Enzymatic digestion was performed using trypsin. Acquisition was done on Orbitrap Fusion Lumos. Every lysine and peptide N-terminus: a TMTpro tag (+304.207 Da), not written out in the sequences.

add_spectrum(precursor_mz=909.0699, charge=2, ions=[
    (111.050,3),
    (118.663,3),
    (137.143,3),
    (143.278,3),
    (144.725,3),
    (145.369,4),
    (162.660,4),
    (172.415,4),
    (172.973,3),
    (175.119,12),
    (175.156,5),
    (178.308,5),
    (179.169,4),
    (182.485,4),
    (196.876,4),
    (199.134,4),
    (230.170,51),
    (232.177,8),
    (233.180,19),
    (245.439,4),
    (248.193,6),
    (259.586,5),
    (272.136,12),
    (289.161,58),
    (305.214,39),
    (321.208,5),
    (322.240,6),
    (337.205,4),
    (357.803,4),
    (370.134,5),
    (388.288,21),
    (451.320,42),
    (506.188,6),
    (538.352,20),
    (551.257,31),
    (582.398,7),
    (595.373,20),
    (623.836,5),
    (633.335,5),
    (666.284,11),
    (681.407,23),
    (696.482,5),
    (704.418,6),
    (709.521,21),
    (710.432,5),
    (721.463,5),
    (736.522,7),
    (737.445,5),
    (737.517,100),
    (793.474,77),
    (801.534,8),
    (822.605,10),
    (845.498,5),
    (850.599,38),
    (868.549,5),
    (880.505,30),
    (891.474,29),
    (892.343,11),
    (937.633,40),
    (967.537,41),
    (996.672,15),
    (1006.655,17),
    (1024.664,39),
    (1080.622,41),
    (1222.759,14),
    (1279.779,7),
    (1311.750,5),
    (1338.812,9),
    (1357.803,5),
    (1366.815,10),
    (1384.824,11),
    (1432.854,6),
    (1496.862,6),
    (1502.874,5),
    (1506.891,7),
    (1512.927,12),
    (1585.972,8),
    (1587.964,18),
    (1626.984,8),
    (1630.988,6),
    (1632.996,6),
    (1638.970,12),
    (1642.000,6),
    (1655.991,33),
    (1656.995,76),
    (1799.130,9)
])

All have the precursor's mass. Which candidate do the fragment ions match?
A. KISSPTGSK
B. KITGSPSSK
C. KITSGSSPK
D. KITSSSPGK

Option A.

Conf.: near certain, 99%
Fragment assignments: b1 737.517, y5 793.474, y1 451.320, y8 1080.622, y7 967.537, b3 937.633, whole tag 305.214, b4 1024.664, b2 850.599, y6 880.505, a1 709.521, y2 538.352, y3 595.373, b4-18 1006.655, a4 996.672, b6 1222.759, b8 1366.815, a2 822.605, b7 1279.779